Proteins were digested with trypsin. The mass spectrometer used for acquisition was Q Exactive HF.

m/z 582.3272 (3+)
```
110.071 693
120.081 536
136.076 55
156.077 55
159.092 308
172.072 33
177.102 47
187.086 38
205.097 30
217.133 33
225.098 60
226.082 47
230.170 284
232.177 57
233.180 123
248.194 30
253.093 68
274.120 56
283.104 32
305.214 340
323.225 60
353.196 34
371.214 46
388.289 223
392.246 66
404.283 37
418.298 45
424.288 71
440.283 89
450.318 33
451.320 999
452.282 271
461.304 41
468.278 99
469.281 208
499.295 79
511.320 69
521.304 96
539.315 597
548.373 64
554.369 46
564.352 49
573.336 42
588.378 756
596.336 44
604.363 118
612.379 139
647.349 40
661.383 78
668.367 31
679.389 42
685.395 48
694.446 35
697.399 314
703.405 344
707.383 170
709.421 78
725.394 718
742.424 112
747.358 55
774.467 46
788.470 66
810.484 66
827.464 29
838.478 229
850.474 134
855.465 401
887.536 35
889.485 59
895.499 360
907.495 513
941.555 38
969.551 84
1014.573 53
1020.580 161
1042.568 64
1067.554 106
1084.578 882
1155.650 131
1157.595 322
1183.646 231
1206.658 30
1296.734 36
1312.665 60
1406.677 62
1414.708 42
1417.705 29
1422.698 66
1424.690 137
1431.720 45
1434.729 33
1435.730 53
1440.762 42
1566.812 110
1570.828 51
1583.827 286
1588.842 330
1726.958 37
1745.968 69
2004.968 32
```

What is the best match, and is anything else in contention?
(tmtpro)-FSWLGFDHK(tmtpro) (99%)

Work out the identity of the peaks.
451.320 [y_1] | 588.378 [y_2] | 725.394 [b_3] | 110.071 [imm H] | 539.315 [b_2] | 120.081 [imm F] | 907.495 [y_5] | 895.499 [b_5] | 703.405 [y_3] | 305.214 [tag ion] | 1157.595 [b_7] | 697.399 [a_3] | 159.092 [imm W] | 452.282 [b_1] | 838.478 [b_4] | 707.383 [b_3-18] | 1020.580 [y_6] | 850.474 [y_4] | 521.304 [b_2-18] | 424.288 [a_1] | 511.320 [a_2] | 253.093 [internal-DH] | 810.484 [a_4] | 1042.568 [b_6] | 225.098 [internal-DH-28] | 889.485 [y_5-18] | 274.120 [internal-SW] | 1014.573 [a_6] | 685.395 [y_3-18] | 177.102 [internal-GF-28] | 647.349 [y_8^2+] | 205.097 [internal-GF] | 1206.658 [y_7]

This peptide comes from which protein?
Large neutral amino acids transporter small subunit 4 (Slc43a2, A0A8I6AUR9), residues 248 to 256.

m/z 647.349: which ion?
Peak m/z 647.349 -> y_8^2+: the last 8 residues (SWLGFDHK), charge 2+.